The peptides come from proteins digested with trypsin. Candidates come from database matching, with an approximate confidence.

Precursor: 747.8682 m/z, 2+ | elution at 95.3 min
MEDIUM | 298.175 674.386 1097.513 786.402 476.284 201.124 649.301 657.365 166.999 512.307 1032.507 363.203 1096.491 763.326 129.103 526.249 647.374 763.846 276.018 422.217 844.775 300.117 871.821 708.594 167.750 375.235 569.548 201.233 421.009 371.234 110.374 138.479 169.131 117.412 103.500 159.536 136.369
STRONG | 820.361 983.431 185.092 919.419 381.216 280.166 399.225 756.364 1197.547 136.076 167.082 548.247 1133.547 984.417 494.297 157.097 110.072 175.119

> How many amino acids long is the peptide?
Peptide length = 13 residues.

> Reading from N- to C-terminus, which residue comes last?
The residue is arginine (R).

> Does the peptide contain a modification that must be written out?
Yes, oxidation on M11.

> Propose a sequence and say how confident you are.
PSITLYGNTPM[Oxidation]ER
Conf.: 0.99

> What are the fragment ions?
820.361 (y7); 983.431 (y8); 185.092 (b2); 919.419 (y8-CH4SO); 381.216 (b4-H2O); 280.166 (b3-H2O); 399.225 (b4); 756.364 (y7-CH4SO); 1197.547 (y10); 136.076 (imm(Y)); 167.082 (b2-H2O); 548.247 (y4); 494.297 (b5-H2O); 157.097 (a2); 175.119 (y1); 298.175 (b3); 201.124 (internal SI); 649.301 (y5); 657.365 (b6-H2O); 512.307 (b5); 1032.507 (y9-CH4SO); 1096.491 (y9); 763.326 (y6)

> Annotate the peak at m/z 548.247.
The peak at m/z 548.247 comes from y4, that is, the last 4 residues (PMER), charge 1+.

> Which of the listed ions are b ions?
b2, b3, b4 and b5.

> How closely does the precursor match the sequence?
The calculated m/z is 747.8665, so the error is +2.3 ppm.